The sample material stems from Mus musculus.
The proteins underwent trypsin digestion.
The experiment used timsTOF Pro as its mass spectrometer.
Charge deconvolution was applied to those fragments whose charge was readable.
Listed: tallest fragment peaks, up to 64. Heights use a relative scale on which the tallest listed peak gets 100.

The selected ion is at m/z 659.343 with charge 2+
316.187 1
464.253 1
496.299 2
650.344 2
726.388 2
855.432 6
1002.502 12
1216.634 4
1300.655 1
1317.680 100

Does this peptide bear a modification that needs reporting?
Yes, the peptide bears hydroxyisobutyrylation on K2.

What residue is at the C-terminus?
The residue is arginine (R).

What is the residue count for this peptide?
It has 10 residues.

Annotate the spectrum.
496.30 = y4; 726.39 = y6; 855.43 = y7; 1002.50 = y8; 1216.63 = y9; 316.19 = b2; 650.34 = precursor-H2O++; 1317.68 = precursor

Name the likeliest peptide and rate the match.
TK[+86.0368]FETEHALR
Estimated probability: 0.90

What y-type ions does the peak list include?
y4, y6, y7, y8 and y9.

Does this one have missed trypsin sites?
No missed cleavages.